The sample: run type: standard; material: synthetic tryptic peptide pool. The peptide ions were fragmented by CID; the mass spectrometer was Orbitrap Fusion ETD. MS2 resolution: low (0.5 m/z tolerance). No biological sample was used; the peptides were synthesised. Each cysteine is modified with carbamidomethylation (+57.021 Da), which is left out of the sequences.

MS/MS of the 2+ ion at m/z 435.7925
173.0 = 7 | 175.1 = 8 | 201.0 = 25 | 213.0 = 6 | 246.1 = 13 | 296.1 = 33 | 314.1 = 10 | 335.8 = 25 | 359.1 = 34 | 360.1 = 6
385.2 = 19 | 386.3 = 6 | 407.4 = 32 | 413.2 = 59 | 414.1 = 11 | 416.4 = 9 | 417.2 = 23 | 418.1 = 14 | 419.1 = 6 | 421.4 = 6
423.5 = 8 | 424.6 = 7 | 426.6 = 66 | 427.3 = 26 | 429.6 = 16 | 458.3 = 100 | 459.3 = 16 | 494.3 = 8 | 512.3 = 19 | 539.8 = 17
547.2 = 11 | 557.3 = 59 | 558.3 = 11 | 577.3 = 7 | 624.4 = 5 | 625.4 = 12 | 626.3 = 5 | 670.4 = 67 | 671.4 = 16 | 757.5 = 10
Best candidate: LSLVVIAR 99%
Modified residues: none
Calculated mass: 869.5698 Da
Intensity explained: 76%
Cleavages seen: 7 of 7
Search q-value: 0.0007
Neutral mass: 869.570 Da
Order not shown by the fragments: none
Peak assignments:
458.3: y4
670.4: y6
426.6: prec-H2O++
557.3: y5
413.2: b4
359.1: y3
296.1: b3-H2O
335.8: y6++
201.0: b2
385.2: a4
512.3: b5
671.4: y6 13C
459.3: y4 13C
246.1: y2
625.4: b6
558.3: y5 13C
414.1: b4 13C
757.5: y7
314.1: b3
175.1: y1
494.3: b5-H2O
173.0: a2
360.1: y3 13C
626.3: b6 13C